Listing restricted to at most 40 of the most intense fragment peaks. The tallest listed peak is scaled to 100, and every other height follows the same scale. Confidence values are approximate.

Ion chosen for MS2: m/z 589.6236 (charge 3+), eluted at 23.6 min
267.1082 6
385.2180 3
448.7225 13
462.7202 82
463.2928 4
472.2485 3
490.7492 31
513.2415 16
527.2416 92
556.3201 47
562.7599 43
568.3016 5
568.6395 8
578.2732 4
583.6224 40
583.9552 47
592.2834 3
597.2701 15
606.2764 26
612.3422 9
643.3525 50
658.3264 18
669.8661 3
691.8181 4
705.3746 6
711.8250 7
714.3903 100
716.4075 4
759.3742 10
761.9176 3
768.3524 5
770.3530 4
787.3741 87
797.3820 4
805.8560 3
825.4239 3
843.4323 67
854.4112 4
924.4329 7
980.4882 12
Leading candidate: RVESWEHEASPNLGR
Confidence: firm, 99%
Runners-up: none
Chemical formula: C75H115N25O25 | Theoretical neutral mass: 1765.8496 Da | Precursor mass error: -0.4 ppm | Matched intensity: 89% | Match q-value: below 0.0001 | Protein match: Putative methyltransferase YcgJ (ycgJ, A0A0D8FXX4)
Annotation: EH internal (267.1082); b3 (385.2180); b7(2+) (462.7202); b4 (472.2485); y9(2+) (490.7492); b8(2+) (527.2416); y5 (556.3201); b9(2+) (562.7599); p-18(3+) (583.6224); p-18(3+) M+1 (583.9552); b10-18(2+) (597.2701); b10(2+) (606.2764); y6 (643.3525); b5 (658.3264); b12(2+) (711.8250); y7 (714.3903); a6 (759.3742); b6-17 (770.3530); b6 (787.3741); y8-18 (825.4239); y8 (843.4323); b7 (924.4329); y9 (980.4882)

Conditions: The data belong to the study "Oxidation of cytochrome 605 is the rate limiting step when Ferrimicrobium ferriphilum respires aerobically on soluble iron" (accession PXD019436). Taxon: Ferrimicrobium acidiphilum DSM 19497. Sample details: strain: DSM 19497; material: cells. The digestion used trypsin. Precursors were fragmented using HCD; instrument: Orbitrap Fusion.